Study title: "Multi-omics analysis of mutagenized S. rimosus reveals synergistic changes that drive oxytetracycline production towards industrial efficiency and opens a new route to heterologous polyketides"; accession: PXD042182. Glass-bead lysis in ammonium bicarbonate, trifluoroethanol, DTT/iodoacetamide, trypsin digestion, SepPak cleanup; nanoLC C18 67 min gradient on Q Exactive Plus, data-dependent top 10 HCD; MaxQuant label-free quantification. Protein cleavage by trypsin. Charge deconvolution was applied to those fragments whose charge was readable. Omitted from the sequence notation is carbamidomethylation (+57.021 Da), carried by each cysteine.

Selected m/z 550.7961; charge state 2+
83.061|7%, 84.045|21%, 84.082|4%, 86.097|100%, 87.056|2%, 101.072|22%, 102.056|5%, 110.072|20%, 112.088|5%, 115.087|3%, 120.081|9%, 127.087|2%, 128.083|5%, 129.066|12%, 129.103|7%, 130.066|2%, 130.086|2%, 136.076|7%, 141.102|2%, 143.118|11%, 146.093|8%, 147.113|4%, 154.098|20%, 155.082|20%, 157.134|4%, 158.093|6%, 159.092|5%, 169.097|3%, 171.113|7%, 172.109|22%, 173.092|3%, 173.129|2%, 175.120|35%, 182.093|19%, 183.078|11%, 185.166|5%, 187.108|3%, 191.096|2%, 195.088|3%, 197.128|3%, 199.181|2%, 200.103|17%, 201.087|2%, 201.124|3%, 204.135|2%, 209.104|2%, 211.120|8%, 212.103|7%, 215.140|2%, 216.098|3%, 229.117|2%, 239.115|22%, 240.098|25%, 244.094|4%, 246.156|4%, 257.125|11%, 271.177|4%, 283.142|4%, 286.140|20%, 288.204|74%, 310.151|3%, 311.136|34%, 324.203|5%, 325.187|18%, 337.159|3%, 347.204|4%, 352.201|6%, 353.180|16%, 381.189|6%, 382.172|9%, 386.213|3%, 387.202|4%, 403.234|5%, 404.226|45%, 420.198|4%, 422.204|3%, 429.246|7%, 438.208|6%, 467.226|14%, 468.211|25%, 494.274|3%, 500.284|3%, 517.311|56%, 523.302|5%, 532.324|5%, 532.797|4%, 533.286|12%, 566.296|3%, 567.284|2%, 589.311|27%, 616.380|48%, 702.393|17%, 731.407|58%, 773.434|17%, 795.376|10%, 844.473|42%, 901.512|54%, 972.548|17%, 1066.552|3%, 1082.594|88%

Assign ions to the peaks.
imm(Q-NH3) 84.045, imm(L/I) 86.097, a1 101.072, imm(R-NH3) 112.088, y1-NH3 158.093, imm(W) 159.092, y1 175.120, b2-H2O 239.115, b2-NH3 240.098, b2 257.125, y2-NH3 271.177, y2 288.204, b3-H2O 310.151, b3-NH3 311.136, b4-H2O 381.189, b4-NH3 382.172, y3 403.234, b5-H2O 494.274, y4 589.311, y5 702.393, y6 773.434, b7-H2O 795.376, y7 844.473

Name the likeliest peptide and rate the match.
QQAAIWDLR, high, 99%

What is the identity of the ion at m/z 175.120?
The m/z 175.120 peak is y1, meaning the last residue (R), charge 1+.

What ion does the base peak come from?
The peak at m/z 86.097 is imm(L/I): the immonium ion of leucine or isoleucine.

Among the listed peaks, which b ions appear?
b2.